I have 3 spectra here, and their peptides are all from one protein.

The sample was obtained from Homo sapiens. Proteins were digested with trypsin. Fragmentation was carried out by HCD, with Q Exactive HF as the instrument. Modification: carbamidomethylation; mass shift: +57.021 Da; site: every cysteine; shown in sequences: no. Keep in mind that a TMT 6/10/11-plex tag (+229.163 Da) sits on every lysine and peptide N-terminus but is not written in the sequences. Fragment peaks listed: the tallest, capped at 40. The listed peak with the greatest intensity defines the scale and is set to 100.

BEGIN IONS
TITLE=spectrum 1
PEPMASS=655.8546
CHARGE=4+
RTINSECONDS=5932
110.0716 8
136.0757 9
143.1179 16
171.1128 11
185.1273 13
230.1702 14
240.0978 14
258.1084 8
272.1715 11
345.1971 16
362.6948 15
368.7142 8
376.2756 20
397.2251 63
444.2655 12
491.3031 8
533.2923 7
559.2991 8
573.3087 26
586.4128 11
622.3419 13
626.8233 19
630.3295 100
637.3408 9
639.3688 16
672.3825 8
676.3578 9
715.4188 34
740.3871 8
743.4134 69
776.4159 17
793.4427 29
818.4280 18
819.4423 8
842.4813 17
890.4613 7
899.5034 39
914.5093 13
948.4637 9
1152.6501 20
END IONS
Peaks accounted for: y2 +PR at 272.1715, y6 at 639.3688, y7++ +P at 368.7142, y8 +G at 793.4427, y8++ at 397.2251, y13++ at 626.8233, y14++ +V at 676.3578, y15++ +Q at 740.3871, b1 +D at 345.1971, b2 +V at 444.2655, b3 +E at 573.3087, b4 +G at 630.3295, b5 +I at 743.4134, b6 +V at 842.4813, b7 +G at 899.5034, y6-NH3 at 622.3419, y8-NH3 at 776.4159, y9-H2O at 890.4613, y10-NH3 at 948.4637, a5 at 715.4188, int(GI-CO) at 143.1179, int(GI) at 171.1128, int(EQ-H2O) at 240.0978, int(EQ) at 258.1084, cleaved tag at 230.1702
Top candidate: DVEGIVGLEQVSSLGDGPPGGRPR, probability 0.99

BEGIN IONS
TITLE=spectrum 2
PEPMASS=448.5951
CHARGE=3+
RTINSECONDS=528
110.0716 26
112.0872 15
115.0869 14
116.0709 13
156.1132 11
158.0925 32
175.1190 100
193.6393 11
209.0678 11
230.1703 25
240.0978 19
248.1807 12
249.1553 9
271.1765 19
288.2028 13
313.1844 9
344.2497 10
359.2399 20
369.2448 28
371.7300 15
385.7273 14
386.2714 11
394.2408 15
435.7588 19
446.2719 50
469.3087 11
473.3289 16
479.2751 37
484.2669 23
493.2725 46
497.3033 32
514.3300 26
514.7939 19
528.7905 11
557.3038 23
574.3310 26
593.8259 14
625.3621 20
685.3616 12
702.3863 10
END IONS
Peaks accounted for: y1 +R at 175.1190, y2 +L at 288.2028, y3 +A at 359.2399, y4 +S at 446.2719, y5 +Q at 574.3310, y6 +Q at 702.3863, b1 +R at 386.2714, b1++ at 193.6393, b2 +Q at 514.3300, b4++ +QQ at 385.7273, b6++ +QS at 493.2725, b7++ +A at 528.7905, y1-NH3 at 158.0925, y2-NH3 at 271.1765, y5-NH3 at 557.3038, y6-NH3 at 685.3616, b2-NH3 at 497.3033, b2-NH3++ at 249.1553, b3-NH3 at 625.3621, b3-NH3++ at 313.1844, b6-H2O++ at 484.2669, R-NH3 immonium at 112.0872, cleaved tag at 230.1703
Top candidate: RQQQQSALR, probability 0.99

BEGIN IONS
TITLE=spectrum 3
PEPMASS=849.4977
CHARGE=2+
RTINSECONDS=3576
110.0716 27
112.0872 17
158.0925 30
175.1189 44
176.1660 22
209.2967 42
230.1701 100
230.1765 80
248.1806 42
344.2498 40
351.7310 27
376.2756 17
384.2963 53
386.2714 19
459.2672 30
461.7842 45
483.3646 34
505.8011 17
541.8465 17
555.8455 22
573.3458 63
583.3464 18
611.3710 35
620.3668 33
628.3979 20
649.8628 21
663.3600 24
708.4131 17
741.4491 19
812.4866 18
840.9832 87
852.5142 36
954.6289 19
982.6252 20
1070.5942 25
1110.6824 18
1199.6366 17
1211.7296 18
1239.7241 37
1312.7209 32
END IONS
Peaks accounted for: y1 +R at 175.1189, y4 +VQG at 459.2672, y9 at 1070.5942, y10 +E at 1199.6366, y11 +L at 1312.7209, b1 +R at 386.2714, b3 +LE at 628.3979, b6 +LQL at 982.6252, b7 +Q at 1110.6824, b7++ at 555.8455, b8 +E at 1239.7241, b8++ at 620.3668, y1-NH3 at 158.0925, b3-NH3 at 611.3710, b5-NH3 at 852.5142, a6 at 954.6289, a8 at 1211.7296, precursor-NH3++ at 840.9832, R-NH3 immonium at 112.0872, cleaved tag at 230.1701
Top candidate: RLELQLQEVQGR, probability 0.99

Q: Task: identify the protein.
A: Myosin-14 (MYH14, Q7Z406).